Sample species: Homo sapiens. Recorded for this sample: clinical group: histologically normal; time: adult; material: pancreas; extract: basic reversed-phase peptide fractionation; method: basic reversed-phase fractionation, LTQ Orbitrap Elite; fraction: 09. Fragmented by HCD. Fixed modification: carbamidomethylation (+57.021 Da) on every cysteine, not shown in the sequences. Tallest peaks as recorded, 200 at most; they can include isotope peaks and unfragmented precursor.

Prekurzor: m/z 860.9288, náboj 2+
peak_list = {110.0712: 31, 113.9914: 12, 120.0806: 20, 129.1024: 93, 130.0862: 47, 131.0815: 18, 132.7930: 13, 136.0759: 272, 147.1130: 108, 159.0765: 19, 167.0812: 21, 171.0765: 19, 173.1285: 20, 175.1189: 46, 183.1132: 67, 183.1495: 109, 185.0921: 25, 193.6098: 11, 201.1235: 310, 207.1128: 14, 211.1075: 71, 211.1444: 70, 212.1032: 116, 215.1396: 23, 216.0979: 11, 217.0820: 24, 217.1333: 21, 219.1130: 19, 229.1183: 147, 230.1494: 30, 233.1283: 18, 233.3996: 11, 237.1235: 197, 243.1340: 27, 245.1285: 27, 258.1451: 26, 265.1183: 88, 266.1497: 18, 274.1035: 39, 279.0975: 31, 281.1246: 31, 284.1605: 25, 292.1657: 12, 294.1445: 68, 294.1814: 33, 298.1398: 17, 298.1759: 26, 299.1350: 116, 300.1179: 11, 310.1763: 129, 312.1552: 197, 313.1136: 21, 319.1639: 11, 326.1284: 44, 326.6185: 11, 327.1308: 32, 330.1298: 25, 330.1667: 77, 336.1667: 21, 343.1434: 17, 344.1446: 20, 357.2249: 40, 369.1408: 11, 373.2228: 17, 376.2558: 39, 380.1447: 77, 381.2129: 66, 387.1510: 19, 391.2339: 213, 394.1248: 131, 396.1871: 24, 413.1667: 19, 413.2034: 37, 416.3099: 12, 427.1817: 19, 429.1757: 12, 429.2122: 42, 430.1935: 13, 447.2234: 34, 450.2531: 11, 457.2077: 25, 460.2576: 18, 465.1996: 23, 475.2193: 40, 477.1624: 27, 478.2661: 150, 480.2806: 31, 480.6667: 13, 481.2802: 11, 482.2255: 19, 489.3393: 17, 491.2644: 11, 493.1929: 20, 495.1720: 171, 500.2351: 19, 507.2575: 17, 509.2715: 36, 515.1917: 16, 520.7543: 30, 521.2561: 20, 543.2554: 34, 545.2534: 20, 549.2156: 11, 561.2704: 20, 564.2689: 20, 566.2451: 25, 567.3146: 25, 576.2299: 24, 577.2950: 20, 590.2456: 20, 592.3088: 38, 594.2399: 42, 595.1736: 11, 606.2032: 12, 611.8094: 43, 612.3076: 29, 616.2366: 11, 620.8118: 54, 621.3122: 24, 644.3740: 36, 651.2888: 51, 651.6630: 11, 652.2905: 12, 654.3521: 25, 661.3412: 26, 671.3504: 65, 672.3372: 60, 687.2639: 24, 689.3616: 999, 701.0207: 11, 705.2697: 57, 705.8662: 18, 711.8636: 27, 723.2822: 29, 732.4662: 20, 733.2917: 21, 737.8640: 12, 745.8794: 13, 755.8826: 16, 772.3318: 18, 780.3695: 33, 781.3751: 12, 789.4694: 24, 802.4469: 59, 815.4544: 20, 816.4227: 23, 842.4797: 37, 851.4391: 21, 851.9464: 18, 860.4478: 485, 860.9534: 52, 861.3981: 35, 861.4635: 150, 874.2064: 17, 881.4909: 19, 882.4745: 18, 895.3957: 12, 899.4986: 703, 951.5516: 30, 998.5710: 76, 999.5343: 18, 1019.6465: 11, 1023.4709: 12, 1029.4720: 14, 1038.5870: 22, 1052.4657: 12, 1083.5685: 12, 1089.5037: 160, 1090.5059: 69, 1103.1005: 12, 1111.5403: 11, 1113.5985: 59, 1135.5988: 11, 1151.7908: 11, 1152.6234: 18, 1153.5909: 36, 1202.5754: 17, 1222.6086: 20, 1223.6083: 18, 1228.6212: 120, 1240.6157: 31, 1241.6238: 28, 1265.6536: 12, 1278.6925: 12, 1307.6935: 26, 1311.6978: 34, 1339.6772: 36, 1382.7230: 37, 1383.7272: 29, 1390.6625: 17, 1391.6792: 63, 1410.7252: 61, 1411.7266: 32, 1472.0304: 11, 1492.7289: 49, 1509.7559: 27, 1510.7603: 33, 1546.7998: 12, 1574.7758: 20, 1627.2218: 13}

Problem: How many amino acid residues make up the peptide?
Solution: 15 residues.

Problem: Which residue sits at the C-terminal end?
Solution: Lysine, i.e. K.

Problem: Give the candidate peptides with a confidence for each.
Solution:
- EVTYDDVPIPNSPFK (0.99)

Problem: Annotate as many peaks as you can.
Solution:
imm(F)	120.08
y1-H2O	129.10
y1-NH3	130.09
imm(Y)	136.08
y1	147.11
int SP-H2O	167.08
int PI-CO	183.15
int SP	185.09
a2	201.12
b2-H2O	211.11
int PI	211.14
int PN	212.10
int PF-CO	217.13
b2	229.12
int TY-CO	237.12
int PF	245.13
int TY	265.12
int YD	279.10
int PNS-H2O	281.12
y2	294.18
int PNS	299.14
b3-H2O	312.16
int DDV	330.13
b3	330.17
y3-H2O	373.22
int TYD	380.14
y3	391.23
int YDD	394.12
int PNSP	396.19
int DDVP	427.18
y8(2+)	450.25
y4-H2O	460.26
b4-H2O	475.22
y4	478.27
int YDDV	493.19
int TYDD	495.17
int PIPNS	509.27
int PNSPF	543.26
b5-H2O	590.25
y5	592.31
y6-H2O	671.35
y6-NH3	672.34
y6	689.36
b6-H2O	705.27
b6	723.28
y13-H2O(2+)	737.86
y7	802.45
y8-H2O	881.49
y8-NH3	882.47
y8	899.50
y9	998.57
b10-H2O	1111.54
y10	1113.60
y11	1228.62
y12	1391.68
y13	1492.73
y14-NH3	1574.78

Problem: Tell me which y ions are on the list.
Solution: y1, y2, y3, y4, y5, y6, y7, y8, y9, y10, y11, y12 and y13.